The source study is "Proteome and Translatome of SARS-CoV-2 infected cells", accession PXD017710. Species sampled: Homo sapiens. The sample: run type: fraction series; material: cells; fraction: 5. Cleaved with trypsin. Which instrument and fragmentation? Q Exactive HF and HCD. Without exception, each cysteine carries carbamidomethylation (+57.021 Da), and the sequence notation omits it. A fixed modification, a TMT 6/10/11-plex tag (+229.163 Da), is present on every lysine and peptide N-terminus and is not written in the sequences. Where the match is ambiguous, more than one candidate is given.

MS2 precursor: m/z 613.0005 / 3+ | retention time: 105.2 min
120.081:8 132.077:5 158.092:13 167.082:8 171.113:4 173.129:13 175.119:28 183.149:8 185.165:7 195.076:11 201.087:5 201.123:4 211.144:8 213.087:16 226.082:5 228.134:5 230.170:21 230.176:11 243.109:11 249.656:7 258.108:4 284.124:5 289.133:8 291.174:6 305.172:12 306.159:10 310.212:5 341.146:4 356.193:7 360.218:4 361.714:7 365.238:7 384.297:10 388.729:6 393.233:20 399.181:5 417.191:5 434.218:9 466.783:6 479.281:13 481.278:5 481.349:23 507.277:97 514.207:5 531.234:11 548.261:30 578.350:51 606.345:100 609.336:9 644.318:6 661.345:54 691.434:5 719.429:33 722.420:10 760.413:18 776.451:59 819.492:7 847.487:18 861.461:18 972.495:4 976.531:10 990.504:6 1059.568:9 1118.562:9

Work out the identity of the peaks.
y1 175.119
y2 306.159
y3 434.218
y4 548.261
y5 661.345
y6 760.413
y7 861.461
y8 990.504
y10 1118.562
b1 393.233
b2 507.277
b3 606.345
b4 719.429
b5 776.451
b6 847.487
b7 976.531
y1-NH3 158.092
y2-NH3 289.133
y3-NH3 417.191
y4-NH3 531.234
y5-NH3 644.318
y8-H2O 972.495
b8-H2O 1059.568
a1 365.238
a2 479.281
a3 578.350
a4 691.434
a6 819.492
LG internal 171.113
TV-CO internal 173.129
AE internal 201.087
TV internal 201.123
LN internal 228.134
NQ internal 243.109
GAE internal 258.108
LNQ internal 356.193
tag ion 230.170

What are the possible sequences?
YNVLGAETVLNQMR, 0.99

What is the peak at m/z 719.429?
The ion b4 accounts for m/z 719.429: the first 4 residues (YNVL), charge 1+.

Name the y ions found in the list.
y1, y2, y3, y4, y5, y6, y7, y8 and y10.

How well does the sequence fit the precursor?
Error +1.6 ppm vs. calculated m/z 612.9995.

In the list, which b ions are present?
b1, b2, b3, b4, b5, b6 and b7.